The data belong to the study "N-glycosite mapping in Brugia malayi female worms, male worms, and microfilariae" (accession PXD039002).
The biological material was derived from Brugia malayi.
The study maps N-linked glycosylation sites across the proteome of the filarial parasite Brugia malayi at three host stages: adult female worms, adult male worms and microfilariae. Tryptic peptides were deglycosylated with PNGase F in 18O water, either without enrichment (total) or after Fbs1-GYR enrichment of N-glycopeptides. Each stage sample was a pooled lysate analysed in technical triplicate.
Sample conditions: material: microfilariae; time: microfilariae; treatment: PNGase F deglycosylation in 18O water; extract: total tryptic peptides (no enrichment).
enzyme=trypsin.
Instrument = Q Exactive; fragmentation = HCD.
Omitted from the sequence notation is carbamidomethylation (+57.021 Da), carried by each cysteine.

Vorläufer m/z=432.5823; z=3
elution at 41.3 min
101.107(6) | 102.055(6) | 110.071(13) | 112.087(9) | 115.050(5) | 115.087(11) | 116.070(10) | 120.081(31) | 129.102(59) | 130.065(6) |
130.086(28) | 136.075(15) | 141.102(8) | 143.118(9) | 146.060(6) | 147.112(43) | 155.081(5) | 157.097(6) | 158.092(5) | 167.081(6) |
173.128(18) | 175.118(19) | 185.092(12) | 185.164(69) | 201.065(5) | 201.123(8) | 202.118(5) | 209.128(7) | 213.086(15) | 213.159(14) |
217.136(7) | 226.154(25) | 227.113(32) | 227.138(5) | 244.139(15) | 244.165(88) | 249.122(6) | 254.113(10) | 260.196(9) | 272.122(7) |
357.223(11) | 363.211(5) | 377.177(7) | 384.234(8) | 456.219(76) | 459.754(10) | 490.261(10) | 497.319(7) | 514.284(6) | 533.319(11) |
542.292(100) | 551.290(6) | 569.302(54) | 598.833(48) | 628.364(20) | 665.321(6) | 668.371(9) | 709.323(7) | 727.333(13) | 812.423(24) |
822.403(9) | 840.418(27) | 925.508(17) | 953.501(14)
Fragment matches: 147.112 is y1 +K | 244.165 is y2 +P | 628.364 is y6 | 542.292 is y10^2 | 598.833 is y11^2 +L | 213.159 is b2 +VL | 668.371 is b6 | 129.102 is y1-18 | 130.086 is y1-17 | 226.154 is y2-18 | 227.138 is y2-17 | 514.284 is y5-17 | 490.261 is y9-17^2 | 185.164 is a2 | 254.113 is internal PSS-18 | 272.122 is internal PSS | 357.223 is internal LSR | 456.219 is internal SRPD | 101.107 is imm. K | 112.087 is imm. R-17
Candidate peptides:
- VLSRPDPSSLPK | probable, 90%
Formula: C57H98N16O18
Monoisotopic mass: 1294.7245 Da
Mass error: +0.4 ppm
Matched intensity: 55%
Bonds covered: 5 of 11
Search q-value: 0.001
From protein: Prohibitin (bma-phb-2, A0A0K0IZY5)
Residues: 100-111
Organism: Brugia malayi
Observed mass: 1294.725 Da